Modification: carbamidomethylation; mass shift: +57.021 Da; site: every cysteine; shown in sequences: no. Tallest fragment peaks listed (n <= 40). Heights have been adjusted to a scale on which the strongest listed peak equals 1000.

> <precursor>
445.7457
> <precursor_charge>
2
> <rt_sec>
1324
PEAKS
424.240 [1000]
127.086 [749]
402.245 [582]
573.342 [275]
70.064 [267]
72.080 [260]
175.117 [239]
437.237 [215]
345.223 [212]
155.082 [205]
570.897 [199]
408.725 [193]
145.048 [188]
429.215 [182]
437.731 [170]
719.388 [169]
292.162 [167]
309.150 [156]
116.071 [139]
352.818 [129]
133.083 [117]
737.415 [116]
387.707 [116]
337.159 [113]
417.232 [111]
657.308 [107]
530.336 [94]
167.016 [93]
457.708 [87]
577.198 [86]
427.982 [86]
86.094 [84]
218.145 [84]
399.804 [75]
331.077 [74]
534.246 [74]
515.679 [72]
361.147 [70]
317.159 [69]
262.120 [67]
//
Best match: GPYK(carb)GGIR - 0.65; alternatively GPYK(carb)GGLR - 0.20
The sequence fits with Ile and with Leu.
Precursor neutral mass: 889.477 Da
Fragment ions, taking the likeliest candidate:
70.064  immonium P
86.094  immonium L/I
127.086  a2
155.082  b2
175.117  y1
345.223  y3
402.245  y4
408.725  y7-NH3 2+
417.232  y7 2+
437.237  parent-NH3 2+
573.342  y5
719.388  y6-NH3

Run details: Organism of origin: Haloferax mediterranei ATCC 33500. The sample: strain: R-4 (ATCC 33500); material: membrane fraction (detergent micelles); genotype: wild type; treatment: anaerobic with 50 mM nitrate (denitrifying); time: 6 days anaerobic incubation; medium: 20% salt water with 0.5% yeast extract; extract: Triton X-100 solubilised membrane proteins; method: reversed-phase peptide LC, positive ESI QTOF, Auto MS/MS. Digestion enzyme: trypsin. How were the ions fragmented? By CID.